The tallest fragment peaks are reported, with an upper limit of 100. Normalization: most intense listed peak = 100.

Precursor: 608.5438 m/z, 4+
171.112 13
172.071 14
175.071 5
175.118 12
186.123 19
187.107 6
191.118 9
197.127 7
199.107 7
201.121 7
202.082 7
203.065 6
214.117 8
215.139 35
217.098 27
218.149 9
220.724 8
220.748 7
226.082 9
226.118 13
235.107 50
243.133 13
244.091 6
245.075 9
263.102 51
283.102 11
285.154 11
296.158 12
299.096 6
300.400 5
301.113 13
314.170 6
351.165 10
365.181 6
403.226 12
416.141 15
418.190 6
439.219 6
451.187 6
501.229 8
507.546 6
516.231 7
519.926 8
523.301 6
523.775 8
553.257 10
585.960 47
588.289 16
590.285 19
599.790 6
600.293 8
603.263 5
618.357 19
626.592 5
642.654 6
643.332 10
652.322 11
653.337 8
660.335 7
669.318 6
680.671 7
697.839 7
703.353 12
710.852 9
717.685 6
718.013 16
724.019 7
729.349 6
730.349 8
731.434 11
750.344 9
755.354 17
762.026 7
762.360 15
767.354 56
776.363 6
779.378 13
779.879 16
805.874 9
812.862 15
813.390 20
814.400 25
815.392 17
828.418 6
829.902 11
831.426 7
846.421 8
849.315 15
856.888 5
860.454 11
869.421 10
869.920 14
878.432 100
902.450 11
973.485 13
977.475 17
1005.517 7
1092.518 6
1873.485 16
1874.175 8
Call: FDENGLPTHDMEGKELSKGQAK
Match confidence: 0.99
Modifications: none | Chemical formula: C103H163N29O37S | Share of listed intensity explained: 38% | Backbone bonds with an ion: 15 of 21 | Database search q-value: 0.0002 | Source protein: Cysteine--tRNA ligase, cytoplasmic (CARS1, P49589) | Residues: 701-722 | Protein's organism: Homo sapiens | Neutral mass: 2430.146 Da | Residues the ladder does not order: G5-L6, M11-E12, G13-E15, S17-K18, G19-Q20
Ion assignments: {"878.432": "y16²⁺", "263.102": "b2", "235.107": "a2", "585.960": "y16³⁺", "618.357": "y6", "779.879": "y14²⁺ M+1", "416.141": "int. DENG", "762.360": "b21³⁺", "869.920": "y16-NH3²⁺", "301.113": "int. ENG", "779.378": "y14²⁺", "403.226": "y4", "829.902": "y15²⁺", "283.102": "int. ENG-H2O", "285.154": "int. NGL", "731.434": "y7", "869.421": "y16-H2O²⁺", "218.149": "y2", "710.852": "y13²⁺", "519.926": "y14³⁺", "653.337": "y12²⁺", "201.121": "y2-NH3", "680.671": "y19³⁺", "762.026": "y21³⁺", "642.654": "y18³⁺", "451.187": "int. PTHD", "523.301": "y10²⁺"}

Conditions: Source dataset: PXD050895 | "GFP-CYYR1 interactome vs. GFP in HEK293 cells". The material is from Homo sapiens. The sample: strain: HEK293; material: cell lysate; extract: GFP-Trap affinity pull-down. The peptides come from proteins digested with trypsin. MS/MS on Q Exactive HF-X, fragmentation by HCD.